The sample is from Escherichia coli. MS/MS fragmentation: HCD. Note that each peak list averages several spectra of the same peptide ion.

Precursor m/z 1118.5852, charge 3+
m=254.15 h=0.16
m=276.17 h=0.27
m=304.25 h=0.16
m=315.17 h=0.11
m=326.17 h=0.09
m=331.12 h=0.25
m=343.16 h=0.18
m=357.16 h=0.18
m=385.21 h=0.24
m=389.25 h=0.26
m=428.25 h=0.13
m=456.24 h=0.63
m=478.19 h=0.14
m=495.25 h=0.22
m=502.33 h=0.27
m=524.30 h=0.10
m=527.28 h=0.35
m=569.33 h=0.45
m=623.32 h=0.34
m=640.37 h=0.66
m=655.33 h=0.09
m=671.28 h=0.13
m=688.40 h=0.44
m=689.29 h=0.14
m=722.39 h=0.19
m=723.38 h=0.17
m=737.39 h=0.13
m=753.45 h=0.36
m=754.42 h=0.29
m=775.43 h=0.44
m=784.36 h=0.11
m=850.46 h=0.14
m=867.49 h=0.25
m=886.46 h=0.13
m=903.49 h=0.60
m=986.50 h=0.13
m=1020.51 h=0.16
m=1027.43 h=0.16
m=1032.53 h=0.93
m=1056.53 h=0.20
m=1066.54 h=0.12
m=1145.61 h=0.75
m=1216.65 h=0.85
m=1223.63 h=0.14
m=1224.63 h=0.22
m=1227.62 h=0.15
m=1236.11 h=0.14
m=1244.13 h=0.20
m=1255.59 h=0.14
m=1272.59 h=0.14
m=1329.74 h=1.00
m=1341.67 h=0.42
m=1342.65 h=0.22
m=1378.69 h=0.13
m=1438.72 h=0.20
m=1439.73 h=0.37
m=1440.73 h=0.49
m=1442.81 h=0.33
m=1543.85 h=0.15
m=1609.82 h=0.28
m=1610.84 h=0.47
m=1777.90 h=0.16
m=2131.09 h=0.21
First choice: AEIAAIALNPQMPDFNNTILALEQSGELLTR
Confidence: 90%
Modified residues: none
Molecular formula: C147H241N39O48S
Calculated mass: 3352.7337 Da
Matched intensity: 55%
Bonds covered: 18 of 30
Order not shown by the fragments: A1-A4, P10-M12, P13-T18, G26-E27, T30-R31
Annotated peaks: y2 at 276.17 | internal PQM at 357.16 | b4 at 385.21 | y3 at 389.25 | a5 at 428.25 | b5 at 456.24 | y4 at 502.33 | b6 at 569.33 | b7 at 640.37 | y6 at 688.40 | internal PDFNNT at 689.29 | b8 at 753.45 | y7 at 775.43 | b9-NH3 at 850.46 | b9 at 867.49 | y8 at 903.49 | y9 at 1032.53 | y10 at 1145.61 | y11 at 1216.65 | y22 2+ at 1244.13 | y12 at 1329.74 | y13 at 1442.81 | y19 at 2131.09